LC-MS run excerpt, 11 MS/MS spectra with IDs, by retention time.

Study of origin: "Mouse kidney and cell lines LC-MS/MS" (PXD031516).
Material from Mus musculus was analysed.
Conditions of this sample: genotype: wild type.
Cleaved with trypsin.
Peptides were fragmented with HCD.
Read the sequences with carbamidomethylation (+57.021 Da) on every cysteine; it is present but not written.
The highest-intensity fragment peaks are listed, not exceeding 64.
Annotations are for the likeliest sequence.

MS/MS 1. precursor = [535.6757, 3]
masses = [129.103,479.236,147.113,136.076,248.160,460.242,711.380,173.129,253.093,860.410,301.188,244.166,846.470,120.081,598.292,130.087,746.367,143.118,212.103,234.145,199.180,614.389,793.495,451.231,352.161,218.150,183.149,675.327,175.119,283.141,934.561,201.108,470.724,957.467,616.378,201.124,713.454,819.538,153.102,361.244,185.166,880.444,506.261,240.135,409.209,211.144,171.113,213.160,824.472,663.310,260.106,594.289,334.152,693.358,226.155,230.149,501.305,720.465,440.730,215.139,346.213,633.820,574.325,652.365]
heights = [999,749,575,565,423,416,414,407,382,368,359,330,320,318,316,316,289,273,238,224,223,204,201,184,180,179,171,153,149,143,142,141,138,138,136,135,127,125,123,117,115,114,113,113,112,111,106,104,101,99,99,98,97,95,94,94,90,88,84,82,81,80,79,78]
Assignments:
ion	m/z
y1-H2O	129.103
y1	147.113
y2	244.166
y1-NH3	130.087
a2	143.118
y5	614.389
b8	793.495
y6	713.454
b2-H2O	153.102
b2	171.113
y2-H2O	226.155
y4	501.305
Shortlist:
  GLLKPGLNVVLEKPK (99%)
Molecular formula: C75H133N19O19 | Monoisotopic mass: 1604.0025 Da | Share of listed intensity explained: 25% | Precursor neutral mass: 1604.005 Da
Likely interfering peptide: HDVVFLITK, 2+, precursor 536.31. Ions: y2 248.160, b2 253.093, b3 352.161, y3 361.244, b4 451.231, b6 711.380, y6 720.465, y7 819.538, b7 824.472, y8 934.561

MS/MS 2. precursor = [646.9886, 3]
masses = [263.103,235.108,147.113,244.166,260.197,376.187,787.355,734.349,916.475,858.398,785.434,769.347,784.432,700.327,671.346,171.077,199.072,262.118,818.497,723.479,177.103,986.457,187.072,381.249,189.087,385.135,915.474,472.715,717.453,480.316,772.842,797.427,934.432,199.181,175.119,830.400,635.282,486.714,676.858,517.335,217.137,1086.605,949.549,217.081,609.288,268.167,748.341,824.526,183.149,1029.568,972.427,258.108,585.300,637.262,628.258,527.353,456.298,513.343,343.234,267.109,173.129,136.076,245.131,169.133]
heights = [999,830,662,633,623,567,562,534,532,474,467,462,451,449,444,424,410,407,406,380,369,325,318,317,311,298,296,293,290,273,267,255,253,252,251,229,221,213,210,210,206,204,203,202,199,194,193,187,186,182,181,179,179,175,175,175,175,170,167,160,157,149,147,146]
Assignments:
ion	m/z
y1	147.113
y2	260.197
b2-H2O	199.072
y8	818.497
a2	189.087
b4-H2O	385.135
y7	717.453
y15^2+	797.427
b9-H2O^2+	486.714
y12^2+	676.858
y5	517.335
y10	1086.605
y9	949.549
b2	217.081
b9-H2O	972.427
internal-EGA	258.108
Shortlist:
  ESEGALHEHMTSLASVLK (90%)
Molecular formula: C82H135N23O29S | Monoisotopic mass: 1937.9517 Da | Share of listed intensity explained: 24% | Precursor neutral mass: 1937.944 Da
Likely interfering peptide: RLEGEDSAQETPIGLVPK, 3+, precursor 647.01. Ions: y2 244.166, y3 343.234, y5 513.343, b5 585.300, b6 700.327, y7 723.479, b7 787.355, y8 824.526, b8 858.398, b9 986.457

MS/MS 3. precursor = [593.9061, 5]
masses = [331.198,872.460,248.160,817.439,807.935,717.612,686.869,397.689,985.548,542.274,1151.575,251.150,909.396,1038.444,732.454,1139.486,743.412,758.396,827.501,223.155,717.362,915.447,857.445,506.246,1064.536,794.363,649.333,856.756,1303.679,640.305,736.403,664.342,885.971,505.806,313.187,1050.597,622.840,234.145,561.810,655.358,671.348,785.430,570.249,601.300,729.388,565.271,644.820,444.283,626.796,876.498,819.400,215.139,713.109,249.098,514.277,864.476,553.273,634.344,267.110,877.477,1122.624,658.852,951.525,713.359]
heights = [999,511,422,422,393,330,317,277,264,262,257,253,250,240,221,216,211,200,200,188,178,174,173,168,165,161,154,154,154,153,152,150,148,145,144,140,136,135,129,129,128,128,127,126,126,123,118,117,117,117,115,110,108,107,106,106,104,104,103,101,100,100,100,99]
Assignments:
ion	m/z
y2	248.160
y6^2+	397.689
y19^2+	1151.575
y7	909.396
y8	1038.444
y9	1139.486
y4	506.246
y6	794.363
y21^3+	856.756
b13^2+	736.403
b6	664.342
y9^2+	570.249
y10^2+	626.796
b8	876.498
y5	634.344
Shortlist:
  VGQLHEVLVRPDQLELTEDCKEETK (99%)
Molecular formula: C126H209N35O45S | Monoisotopic mass: 2964.4863 Da | Share of listed intensity explained: 24% | Precursor neutral mass: 2964.494 Da
Likely interfering peptide: VSSSIQHPETALHISGFHLPSK, 4+, precursor 593.82. Ions: y2 234.145, y3 331.198, y4 444.283, y7 785.430, y8 872.460, y9 985.548

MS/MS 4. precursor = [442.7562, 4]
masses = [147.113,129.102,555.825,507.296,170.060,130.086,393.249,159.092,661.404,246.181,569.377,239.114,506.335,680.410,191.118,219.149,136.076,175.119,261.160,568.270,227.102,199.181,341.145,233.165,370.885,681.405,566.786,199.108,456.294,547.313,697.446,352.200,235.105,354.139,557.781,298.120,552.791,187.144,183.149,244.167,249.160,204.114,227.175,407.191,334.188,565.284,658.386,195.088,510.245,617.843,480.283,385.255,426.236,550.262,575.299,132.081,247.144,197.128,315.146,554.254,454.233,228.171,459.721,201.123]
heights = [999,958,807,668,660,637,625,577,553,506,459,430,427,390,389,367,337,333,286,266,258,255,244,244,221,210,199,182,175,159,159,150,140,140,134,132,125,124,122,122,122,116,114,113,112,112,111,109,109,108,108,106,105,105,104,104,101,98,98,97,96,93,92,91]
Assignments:
ion	m/z
y1	147.113
y1-H2O	129.102
y1-NH3	130.086
y3	393.249
y2	246.181
y4	506.335
b5	568.270
internal-PEN	341.145
b10-NH3^2+	566.786
b3	352.200
internal-HTD	354.139
a2	187.144
b3-H2O	334.188
y11^2+	658.386
y8^2+	480.283
b5-H2O	550.262
b10^2+	575.299
y3^2+	197.128
internal-PENI	454.233
y2-H2O	228.171
Shortlist:
  LTHTDLKPENILFVK (99%)
Molecular formula: C82H134N20O23 | Monoisotopic mass: 1766.9931 Da | Share of listed intensity explained: 37% | Precursor neutral mass: 1766.996 Da

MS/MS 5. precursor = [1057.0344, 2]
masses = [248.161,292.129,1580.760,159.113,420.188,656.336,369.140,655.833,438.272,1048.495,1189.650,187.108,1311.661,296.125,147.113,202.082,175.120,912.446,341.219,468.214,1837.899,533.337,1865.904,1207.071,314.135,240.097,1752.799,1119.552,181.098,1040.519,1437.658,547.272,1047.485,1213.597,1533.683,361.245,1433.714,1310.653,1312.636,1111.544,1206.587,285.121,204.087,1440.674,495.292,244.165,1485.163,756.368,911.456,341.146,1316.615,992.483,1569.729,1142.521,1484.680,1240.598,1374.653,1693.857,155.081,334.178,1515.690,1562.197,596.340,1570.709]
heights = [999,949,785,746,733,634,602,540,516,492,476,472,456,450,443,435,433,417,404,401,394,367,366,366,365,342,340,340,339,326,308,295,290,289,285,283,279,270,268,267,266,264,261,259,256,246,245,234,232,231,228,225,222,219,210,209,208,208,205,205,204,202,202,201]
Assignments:
ion	m/z
y2	248.161
b2	292.129
b13	1580.760
b3	420.188
y11	1189.650
y1	147.113
a16	1837.899
y5	533.337
b16	1865.904
b15	1752.799
y3	361.245
y13	1433.714
y16^2+	911.456
y15	1693.857
Shortlist:
  YQQLFEDIRGQSDTAITK (90%)
Molecular formula: C92H145N25O32 | Monoisotopic mass: 2112.0487 Da | Share of listed intensity explained: 30% | Precursor neutral mass: 2112.054 Da

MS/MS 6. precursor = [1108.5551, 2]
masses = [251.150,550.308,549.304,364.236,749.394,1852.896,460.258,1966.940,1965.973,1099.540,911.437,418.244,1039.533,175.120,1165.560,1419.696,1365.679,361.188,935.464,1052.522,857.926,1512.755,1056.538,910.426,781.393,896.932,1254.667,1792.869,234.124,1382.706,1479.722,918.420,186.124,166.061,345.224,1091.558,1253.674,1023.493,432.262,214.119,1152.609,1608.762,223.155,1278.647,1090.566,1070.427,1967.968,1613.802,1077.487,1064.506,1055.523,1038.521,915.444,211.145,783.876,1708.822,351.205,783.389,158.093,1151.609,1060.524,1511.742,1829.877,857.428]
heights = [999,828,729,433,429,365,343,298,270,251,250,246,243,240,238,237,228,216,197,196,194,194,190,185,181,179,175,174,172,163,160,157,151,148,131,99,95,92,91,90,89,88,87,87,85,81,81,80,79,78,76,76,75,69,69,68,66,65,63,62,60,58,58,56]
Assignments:
ion	m/z
b2	251.150
b3	364.236
y6	749.394
y17	1852.896
b18-H2O	1966.940
y18	1965.973
p-H2O^2+	1099.540
y1	175.120
y10	1165.560
y12	1365.679
y8	935.464
y13	1479.722
y8-NH3	918.420
y3	345.224
b11	1152.609
a2	223.155
y11	1278.647
b18-NH3	1967.968
y9	1064.506
y15	1708.822
y1-NH3	158.093
Shortlist:
  LHLGSTQNSLTEADFQELGR (99%)
Molecular formula: C94H150N28O34 | Monoisotopic mass: 2215.0869 Da | Share of listed intensity explained: 41% | Precursor neutral mass: 2215.096 Da
Likely interfering peptide: GLSEDTTEETLKESFEGSVR, 2+, precursor 1107.52. Ions: y4 418.244, y7 781.393, y8 910.426, y9 1038.521, y10 1151.609

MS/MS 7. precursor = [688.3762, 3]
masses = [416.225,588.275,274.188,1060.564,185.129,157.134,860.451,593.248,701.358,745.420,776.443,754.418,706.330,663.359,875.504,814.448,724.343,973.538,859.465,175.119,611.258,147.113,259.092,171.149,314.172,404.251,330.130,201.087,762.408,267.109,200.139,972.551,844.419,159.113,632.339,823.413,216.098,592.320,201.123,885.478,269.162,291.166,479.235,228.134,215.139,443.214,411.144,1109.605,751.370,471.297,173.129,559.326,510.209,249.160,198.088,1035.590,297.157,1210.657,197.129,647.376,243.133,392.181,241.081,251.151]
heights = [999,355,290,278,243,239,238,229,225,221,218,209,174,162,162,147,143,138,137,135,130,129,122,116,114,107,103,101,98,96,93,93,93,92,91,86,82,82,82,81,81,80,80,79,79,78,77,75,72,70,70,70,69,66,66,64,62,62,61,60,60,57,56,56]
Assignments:
ion	m/z
b2	185.129
a2	157.134
y7	745.420
y14^2+	754.418
y8	859.465
y1	147.113
b3	314.172
y9	972.551
y6	632.339
b4	443.214
y10	1109.605
y11	1210.657
Shortlist:
  LAEELPSLTHLNLSGNNLK (99%)
Molecular formula: C90H151N25O30 | Monoisotopic mass: 2062.1059 Da | Share of listed intensity explained: 20% | Precursor neutral mass: 2062.107 Da

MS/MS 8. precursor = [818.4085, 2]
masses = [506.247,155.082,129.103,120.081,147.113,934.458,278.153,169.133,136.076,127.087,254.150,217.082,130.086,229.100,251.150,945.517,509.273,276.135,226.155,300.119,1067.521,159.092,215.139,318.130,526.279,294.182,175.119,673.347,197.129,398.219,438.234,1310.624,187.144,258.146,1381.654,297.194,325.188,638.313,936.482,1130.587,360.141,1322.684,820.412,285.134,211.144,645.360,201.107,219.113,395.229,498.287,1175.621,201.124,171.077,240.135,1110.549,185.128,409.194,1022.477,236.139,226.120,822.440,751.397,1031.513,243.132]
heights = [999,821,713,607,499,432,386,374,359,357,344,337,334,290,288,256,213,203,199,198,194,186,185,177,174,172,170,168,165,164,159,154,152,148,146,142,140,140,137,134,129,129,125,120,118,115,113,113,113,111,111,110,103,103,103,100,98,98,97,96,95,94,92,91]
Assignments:
ion	m/z
y4	506.247
y1-H2O	129.103
imm(F)	120.081
y1	147.113
b8	934.458
y2	278.153
y1-NH3	130.086
b3	276.135
b5	526.279
internal-PVP	294.182
b6	673.347
internal-LHF	398.219
b10	1130.587
internal-PMM	360.141
b7	820.412
b2	219.113
y9	1110.549
y3	409.194
b9	1031.513
Shortlist:
  FAGLHFFNPVPMMK (90%)
Molecular formula: C79H114N18O16S2 | Monoisotopic mass: 1634.8102 Da | Share of listed intensity explained: 40% | Precursor neutral mass: 1634.802 Da
Likely interfering peptide: GPVAGWMNALEAYQK, 2+, precursor 817.90. Ions: b2 155.082, b3 254.150, b4 325.188, y3 438.234, y4 509.273, y5 638.313, y6 751.397, y7 822.440, y8 936.482, y9 1067.521, y11 1310.624, y12 1381.654

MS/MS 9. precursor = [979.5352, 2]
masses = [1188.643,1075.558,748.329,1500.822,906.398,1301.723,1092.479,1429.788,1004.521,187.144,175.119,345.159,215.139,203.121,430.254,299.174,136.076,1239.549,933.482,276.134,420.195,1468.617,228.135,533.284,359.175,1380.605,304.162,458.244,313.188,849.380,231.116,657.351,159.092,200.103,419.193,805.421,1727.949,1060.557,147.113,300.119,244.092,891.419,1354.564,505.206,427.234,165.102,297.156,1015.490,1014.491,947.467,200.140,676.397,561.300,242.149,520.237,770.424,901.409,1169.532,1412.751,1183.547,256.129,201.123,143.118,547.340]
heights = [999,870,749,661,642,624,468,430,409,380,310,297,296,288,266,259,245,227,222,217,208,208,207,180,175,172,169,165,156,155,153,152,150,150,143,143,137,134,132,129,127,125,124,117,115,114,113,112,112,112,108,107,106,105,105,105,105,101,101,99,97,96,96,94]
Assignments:
ion	m/z
y10	1188.643
y9	1075.558
y13	1500.822
y11	1301.723
y12	1429.788
y8	1004.521
b4	345.159
a2	203.121
internal-GGIA	299.174
y7	933.482
internal-GGI	228.135
b5	458.244
internal-IAQ	313.188
b2	231.116
internal-AQ	200.103
y6	805.421
y16	1727.949
y1	147.113
internal-QI	242.149
b8	770.424
y12-NH3	1412.751
y4	547.340
Shortlist:
  MVGGIAQIIAAQEEMLRK (99%)
Molecular formula: C84H148N24O25S2 | Monoisotopic mass: 1957.0489 Da | Share of listed intensity explained: 46% | Precursor neutral mass: 1957.056 Da

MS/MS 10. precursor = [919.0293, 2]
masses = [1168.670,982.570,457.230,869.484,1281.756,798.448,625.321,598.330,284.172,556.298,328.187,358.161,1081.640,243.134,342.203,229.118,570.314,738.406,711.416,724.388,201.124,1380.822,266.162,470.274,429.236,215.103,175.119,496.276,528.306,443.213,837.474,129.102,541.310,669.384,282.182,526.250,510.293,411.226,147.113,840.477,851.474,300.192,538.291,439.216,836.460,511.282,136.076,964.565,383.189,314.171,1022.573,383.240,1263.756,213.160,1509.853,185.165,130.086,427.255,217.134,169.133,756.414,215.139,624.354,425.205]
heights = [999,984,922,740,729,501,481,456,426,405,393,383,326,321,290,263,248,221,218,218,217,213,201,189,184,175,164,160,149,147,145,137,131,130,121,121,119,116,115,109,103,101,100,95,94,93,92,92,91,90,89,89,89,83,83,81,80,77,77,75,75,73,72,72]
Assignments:
ion	m/z
y12	1168.670
y10	982.570
b4	457.230
y9	869.484
y13	1281.756
y8	798.448
y6	598.330
y2	284.172
b5	556.298
b3	328.187
internal-DIE	358.161
y11	1081.640
internal-IE	243.134
internal-IEV	342.203
internal-DI	229.118
b7-H2O	738.406
y7	711.416
internal-LS	201.124
y14	1380.822
y2-H2O	266.162
y4	470.274
a4	429.236
b2	215.103
a5	528.306
b8-H2O	837.474
y1-H2O	129.102
y5	541.310
b6	669.384
y1	147.113
y9-H2O	851.474
a3	300.192
b5-H2O	538.291
b4-H2O	439.216
y10-H2O	964.565
y3	383.240
internal-VL	213.160
y15	1509.853
internal-VL-CO	185.165
y1-NH3	130.086
b7	756.414
internal-IE-CO	215.139
Shortlist:
  VDIEVLSVLASLGASVHK (99%)
Molecular formula: C82H141N21O26 | Monoisotopic mass: 1836.0357 Da | Share of listed intensity explained: 79% | Precursor neutral mass: 1836.044 Da

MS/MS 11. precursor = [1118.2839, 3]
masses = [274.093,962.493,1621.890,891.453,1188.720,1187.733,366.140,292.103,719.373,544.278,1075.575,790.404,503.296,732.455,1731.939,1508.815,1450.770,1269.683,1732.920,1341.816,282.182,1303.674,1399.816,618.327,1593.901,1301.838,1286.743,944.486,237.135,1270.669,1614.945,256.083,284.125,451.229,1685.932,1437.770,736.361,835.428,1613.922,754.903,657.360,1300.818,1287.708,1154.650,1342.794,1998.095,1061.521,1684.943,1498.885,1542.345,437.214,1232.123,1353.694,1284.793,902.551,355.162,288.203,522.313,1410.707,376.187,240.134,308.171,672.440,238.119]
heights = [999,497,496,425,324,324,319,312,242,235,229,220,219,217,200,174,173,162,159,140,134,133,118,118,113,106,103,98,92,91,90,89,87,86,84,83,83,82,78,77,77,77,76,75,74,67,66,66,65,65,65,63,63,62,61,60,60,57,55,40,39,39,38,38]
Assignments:
ion	m/z
y9	962.493
b15	1621.890
y8	891.453
y6	719.373
internal-PALFD	544.278
y10	1075.575
y7	790.404
y4	503.296
y16	1731.939
b14	1508.815
y13	1450.770
b11	1269.683
internal-ALP	282.182
y12	1303.674
y5	618.327
a15	1593.901
y9-H2O	944.486
b3-H2O	284.125
b13	1437.770
b14^2+	754.903
internal-PALFDL	657.360
b10	1154.650
internal-DPAA	355.162
y2	288.203
internal-LFD	376.187
internal-PAA	240.134
Shortlist:
  ATEQLQTILRDPAALPALFDLLATATDSQIR (90%)
Molecular formula: C148H246N40O48 | Monoisotopic mass: 3351.8038 Da | Share of listed intensity explained: 47% | Precursor neutral mass: 3351.830 Da